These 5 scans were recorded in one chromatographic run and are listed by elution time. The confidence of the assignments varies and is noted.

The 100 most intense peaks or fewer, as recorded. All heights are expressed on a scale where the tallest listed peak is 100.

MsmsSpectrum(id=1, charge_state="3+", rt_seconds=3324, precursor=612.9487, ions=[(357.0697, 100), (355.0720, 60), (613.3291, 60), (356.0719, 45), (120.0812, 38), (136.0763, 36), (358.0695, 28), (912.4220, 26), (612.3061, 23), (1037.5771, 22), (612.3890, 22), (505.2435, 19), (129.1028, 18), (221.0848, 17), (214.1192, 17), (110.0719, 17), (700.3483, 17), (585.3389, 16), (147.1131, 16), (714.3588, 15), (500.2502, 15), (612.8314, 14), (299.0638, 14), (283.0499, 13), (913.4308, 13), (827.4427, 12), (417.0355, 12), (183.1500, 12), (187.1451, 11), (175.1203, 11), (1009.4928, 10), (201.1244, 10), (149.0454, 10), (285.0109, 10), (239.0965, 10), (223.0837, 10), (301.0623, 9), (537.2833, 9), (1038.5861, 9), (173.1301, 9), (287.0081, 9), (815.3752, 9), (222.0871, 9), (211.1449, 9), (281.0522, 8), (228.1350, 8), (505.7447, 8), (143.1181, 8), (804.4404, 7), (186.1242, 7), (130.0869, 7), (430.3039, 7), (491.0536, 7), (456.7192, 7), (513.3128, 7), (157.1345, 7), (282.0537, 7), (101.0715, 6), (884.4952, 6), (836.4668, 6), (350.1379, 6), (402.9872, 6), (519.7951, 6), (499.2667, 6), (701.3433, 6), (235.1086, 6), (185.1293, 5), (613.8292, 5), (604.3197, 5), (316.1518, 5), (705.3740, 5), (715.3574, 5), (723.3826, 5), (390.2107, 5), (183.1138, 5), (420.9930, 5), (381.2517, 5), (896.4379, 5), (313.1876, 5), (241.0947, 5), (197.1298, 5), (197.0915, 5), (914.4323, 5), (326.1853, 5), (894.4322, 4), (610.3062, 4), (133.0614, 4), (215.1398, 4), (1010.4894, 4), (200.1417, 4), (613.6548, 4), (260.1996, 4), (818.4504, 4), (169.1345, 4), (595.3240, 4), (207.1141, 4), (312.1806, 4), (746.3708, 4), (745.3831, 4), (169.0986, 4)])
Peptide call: LSDFYNSPPDYFTNR picked at isotope +1
Confidence in the match: strong, 95%
Cleavages seen: 9 of 14
Observed mass: 1835.824 Da (M+1 peak)
Residues whose order the peaks leave open: L1-S2, F4-S7, T13-N14
Peak annotations: [(120.0812, "immonium F"), (136.0763, "immonium Y"), (912.4220, "y7"), (505.2435, "y8++"), (700.3483, "y5"), (913.4308, "y7 isotope"), (175.1203, "y1"), (1009.4928, "y8"), (201.1244, "b2"), (537.2833, "y4"), (173.1301, "a2"), (815.3752, "y6"), (505.7447, "y8++ isotope"), (456.7192, "y7++"), (350.1379, "int. SDF"), (316.1518, "b3"), (390.2107, "y3"), (183.1138, "b2-H2O"), (914.4323, "y7 2nd isotope"), (894.4322, "y7-H2O"), (1010.4894, "y8 isotope")]

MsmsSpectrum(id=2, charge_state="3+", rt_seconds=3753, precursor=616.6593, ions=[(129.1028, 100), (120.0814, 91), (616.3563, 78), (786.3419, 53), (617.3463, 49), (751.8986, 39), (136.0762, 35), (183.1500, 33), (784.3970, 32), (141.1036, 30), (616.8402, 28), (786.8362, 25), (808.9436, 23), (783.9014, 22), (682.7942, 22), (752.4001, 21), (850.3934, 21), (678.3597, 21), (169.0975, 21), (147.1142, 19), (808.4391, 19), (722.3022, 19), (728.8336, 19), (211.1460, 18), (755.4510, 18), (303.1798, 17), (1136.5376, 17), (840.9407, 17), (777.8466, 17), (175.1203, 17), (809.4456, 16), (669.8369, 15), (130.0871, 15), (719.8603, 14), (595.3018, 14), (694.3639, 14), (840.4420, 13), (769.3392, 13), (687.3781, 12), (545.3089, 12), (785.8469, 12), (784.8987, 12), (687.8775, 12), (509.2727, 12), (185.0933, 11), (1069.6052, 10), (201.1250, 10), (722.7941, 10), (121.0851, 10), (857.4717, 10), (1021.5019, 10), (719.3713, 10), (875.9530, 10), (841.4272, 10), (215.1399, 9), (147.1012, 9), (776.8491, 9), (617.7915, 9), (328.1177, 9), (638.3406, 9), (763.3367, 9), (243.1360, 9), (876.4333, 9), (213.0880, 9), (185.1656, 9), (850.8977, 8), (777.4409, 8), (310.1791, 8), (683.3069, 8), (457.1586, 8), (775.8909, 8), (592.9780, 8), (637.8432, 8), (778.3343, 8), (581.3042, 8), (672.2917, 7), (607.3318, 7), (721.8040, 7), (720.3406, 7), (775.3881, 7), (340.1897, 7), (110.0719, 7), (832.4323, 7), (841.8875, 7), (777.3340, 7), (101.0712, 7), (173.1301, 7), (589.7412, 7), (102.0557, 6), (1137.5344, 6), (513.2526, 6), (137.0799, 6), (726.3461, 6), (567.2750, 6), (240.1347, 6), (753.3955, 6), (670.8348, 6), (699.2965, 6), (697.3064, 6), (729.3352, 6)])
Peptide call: APIEVLAETM(+15.99)PILEQR and a sodium ion in place of a proton (+21.982 Da), position not fixed by the fragments
Confidence in the match: weak, 40%
Observed mass: 1846.956 Da
Peak annotations: [(751.8986, "y13-CH4SO++"), (784.3970, "y13++ isotope"), (141.1036, "a2"), (808.9436, "y14-CH4SO++ isotope"), (783.9014, "y13++"), (752.4001, "y13-CH4SO++ isotope"), (169.0975, "b2"), (808.4391, "y14-CH4SO++"), (755.4510, "y6"), (303.1798, "y2"), (1136.5376, "y9-H2O"), (840.9407, "y14++ isotope"), (175.1203, "y1"), (809.4456, "y14-CH4SO++ 2nd isotope"), (669.8369, "y11++"), (840.4420, "y14++"), (687.3781, "y12-CH4SO++"), (545.3089, "y4"), (784.8987, "y13++ 2nd isotope"), (687.8775, "y12-CH4SO++ isotope"), (719.3713, "y12++"), (638.3406, "y11-CH4SO++ isotope"), (775.8909, "y13-NH3++ isotope"), (592.9780, "y15+++"), (637.8432, "y11-CH4SO++"), (775.3881, "y13-NH3++"), (101.0712, "immonium Q"), (102.0557, "immonium E"), (1137.5344, "y9-H2O isotope")]

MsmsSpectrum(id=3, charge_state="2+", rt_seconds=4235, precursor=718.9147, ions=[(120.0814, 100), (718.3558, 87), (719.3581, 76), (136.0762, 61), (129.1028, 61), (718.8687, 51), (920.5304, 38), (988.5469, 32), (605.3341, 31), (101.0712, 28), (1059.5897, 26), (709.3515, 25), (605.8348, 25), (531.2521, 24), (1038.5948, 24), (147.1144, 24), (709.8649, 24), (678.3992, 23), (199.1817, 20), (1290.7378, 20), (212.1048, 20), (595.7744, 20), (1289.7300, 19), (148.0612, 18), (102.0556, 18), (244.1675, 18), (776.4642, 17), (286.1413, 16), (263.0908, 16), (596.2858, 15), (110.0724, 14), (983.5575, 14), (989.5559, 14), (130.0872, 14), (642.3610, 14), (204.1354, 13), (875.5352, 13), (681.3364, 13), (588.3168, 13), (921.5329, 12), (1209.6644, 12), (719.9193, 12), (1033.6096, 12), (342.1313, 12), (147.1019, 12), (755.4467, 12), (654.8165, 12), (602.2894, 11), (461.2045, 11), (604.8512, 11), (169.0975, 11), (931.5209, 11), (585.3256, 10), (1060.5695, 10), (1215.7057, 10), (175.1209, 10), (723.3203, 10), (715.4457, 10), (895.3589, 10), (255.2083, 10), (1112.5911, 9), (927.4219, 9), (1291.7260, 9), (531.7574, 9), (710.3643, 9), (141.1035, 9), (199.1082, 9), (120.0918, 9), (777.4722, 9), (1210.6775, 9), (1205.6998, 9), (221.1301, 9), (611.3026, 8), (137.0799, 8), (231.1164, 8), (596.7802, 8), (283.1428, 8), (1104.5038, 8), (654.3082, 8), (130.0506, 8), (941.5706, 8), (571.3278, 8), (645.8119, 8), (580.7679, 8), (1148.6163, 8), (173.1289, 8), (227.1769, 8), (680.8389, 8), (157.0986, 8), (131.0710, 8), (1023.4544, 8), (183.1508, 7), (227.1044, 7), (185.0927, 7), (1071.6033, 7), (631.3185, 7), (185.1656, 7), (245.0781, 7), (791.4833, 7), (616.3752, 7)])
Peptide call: LLPEDILAHLSSK picked at isotope +1
Confidence in the match: very strong, 99%
Cleavages seen: 7 of 12
Observed mass: 1435.815 Da (M+1 peak)
Residues whose order the peaks leave open: D5-I6, H9-S12
Peak annotations: [(129.1028, "y1-H2O"), (605.3341, "y11++"), (605.8348, "y11++ isotope"), (147.1144, "y1"), (199.1817, "a2"), (1290.7378, "b12 isotope"), (1289.7300, "b12"), (102.0556, "immonium E"), (776.4642, "b7-H2O"), (110.0724, "immonium H"), (983.5575, "y9"), (130.0872, "y1-NH3"), (642.3610, "y6"), (1209.6644, "y11"), (755.4467, "y7"), (1112.5911, "y10"), (777.4722, "b7-H2O isotope"), (1210.6775, "y11 isotope"), (571.3278, "y5"), (227.1769, "b2")]

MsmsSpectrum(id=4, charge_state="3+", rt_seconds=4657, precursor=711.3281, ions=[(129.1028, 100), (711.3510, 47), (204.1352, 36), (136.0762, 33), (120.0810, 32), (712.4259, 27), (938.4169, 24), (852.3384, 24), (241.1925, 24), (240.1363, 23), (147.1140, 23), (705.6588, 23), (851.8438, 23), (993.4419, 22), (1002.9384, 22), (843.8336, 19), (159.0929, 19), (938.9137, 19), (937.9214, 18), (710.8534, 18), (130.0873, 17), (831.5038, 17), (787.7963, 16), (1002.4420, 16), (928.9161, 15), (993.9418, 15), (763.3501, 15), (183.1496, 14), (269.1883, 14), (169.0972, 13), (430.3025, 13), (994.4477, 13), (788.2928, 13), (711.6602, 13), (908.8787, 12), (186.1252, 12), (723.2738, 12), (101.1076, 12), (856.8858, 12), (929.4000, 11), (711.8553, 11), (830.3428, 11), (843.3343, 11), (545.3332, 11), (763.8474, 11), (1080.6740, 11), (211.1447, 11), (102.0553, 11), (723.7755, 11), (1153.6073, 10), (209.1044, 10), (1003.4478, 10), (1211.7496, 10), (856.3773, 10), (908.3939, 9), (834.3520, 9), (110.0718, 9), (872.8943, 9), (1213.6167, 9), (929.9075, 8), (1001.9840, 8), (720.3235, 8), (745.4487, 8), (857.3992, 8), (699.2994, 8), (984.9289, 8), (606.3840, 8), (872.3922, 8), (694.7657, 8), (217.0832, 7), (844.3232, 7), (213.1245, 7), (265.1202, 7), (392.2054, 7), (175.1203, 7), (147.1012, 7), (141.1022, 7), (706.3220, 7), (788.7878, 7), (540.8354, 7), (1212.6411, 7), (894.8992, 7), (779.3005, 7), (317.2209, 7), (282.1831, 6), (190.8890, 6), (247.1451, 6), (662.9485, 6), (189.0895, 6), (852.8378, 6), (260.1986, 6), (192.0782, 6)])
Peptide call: KEYWSYTFEDSLDLLGK with a potassium ion in place of a proton (+37.956 Da); the site is not settled
Confidence in the match: strong, 90%
Observed mass: 2130.962 Da
Peak annotations: [(129.1028, "y1-H2O"), (204.1352, "y2"), (136.0762, "immonium Y"), (120.0810, "immonium F"), (938.4169, "y15++ isotope"), (852.3384, "b13++ isotope"), (240.1363, "b2-H2O"), (147.1140, "y1"), (705.6588, "p-NH3+++"), (851.8438, "b13++"), (993.4419, "b16++"), (1002.9384, "y16++ isotope"), (843.8336, "b13-NH3++ isotope"), (159.0929, "immonium W"), (938.9137, "y15++ 2nd isotope"), (937.9214, "y15++"), (130.0873, "y1-NH3"), (1002.4420, "y16++"), (928.9161, "y15-H2O++"), (993.9418, "b16++ isotope"), (763.3501, "y13++"), (430.3025, "y4"), (994.4477, "b16++ 2nd isotope"), (186.1252, "y2-H2O"), (101.1076, "a1"), (856.8858, "y14++ isotope"), (929.4000, "y15-NH3++"), (843.3343, "b13-NH3++"), (545.3332, "y5"), (763.8474, "y13++ isotope"), (102.0553, "immonium E"), (1003.4478, "y16++ 2nd isotope"), (856.3773, "y14++"), (908.3939, "b14++"), (929.9075, "y15-NH3++ isotope"), (745.4487, "y7"), (857.3992, "b6"), (984.9289, "b16-NH3++"), (265.1202, "int. YT"), (317.2209, "y3"), (852.8378, "b13++ 2nd isotope")]

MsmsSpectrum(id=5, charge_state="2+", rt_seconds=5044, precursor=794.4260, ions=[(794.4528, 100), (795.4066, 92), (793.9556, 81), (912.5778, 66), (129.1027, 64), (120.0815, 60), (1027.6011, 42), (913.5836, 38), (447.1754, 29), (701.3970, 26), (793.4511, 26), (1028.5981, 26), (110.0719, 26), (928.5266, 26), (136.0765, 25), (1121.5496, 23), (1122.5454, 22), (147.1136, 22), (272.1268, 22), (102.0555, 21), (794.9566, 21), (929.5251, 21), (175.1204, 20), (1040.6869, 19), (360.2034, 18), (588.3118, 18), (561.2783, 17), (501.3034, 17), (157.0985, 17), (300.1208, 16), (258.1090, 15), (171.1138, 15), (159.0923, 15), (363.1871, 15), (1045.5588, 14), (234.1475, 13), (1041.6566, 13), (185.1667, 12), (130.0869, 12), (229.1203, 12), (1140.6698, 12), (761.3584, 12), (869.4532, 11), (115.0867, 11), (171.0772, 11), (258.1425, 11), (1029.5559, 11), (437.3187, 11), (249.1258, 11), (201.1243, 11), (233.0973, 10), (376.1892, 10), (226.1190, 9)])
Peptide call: STEEIVNIILDANR picked at isotope +1
Confidence in the match: very strong, 99%
Cleavages seen: 7 of 13
Observed mass: 1586.837 Da (M+1 peak)
Residues whose order the peaks leave open: S1-E4, N7-I8, L10-D11, A12-N13
Peak annotations: [(1027.6011, "y9"), (447.1754, "b4"), (701.3970, "y6"), (1028.5981, "y9 isotope"), (928.5266, "y8"), (102.0555, "immonium E"), (929.5251, "y8 isotope"), (175.1204, "y1"), (360.2034, "y3"), (588.3118, "y5"), (300.1208, "b3-H2O"), (1140.6698, "y10"), (171.0772, "b2-H2O")]

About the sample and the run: The sample was sourced from Saccharomyces cerevisiae. The study screens AMPylated (and phosphorylated) proteins in yeast mitochondria from wild-type cells and cells lacking the SelO-family AMPylase Fmp40. Percoll-purified mitochondria from both strains were analysed label-free, alongside Trx3-myc pull-downs from both backgrounds. A role for Atp16 serine 29 modification in ATP synthase coupling was then tested with point mutants. Percoll-gradient purified mitochondria from YPGlyA-grown cells, guanidine lysis, acetone precipitation, tryptic digestion; Evosep One with Orbitrap Exploris 480, DDA positive mode; searches include phosphoadenosine (HKSTY) and phosphorylation variable modifications. Conditions of this sample: material: mitochondria; genotype: fmp40 deletion; method: Orbitrap Exploris 480, DDA positive mode. The protease here was trypsin. Fragmentation by HCD.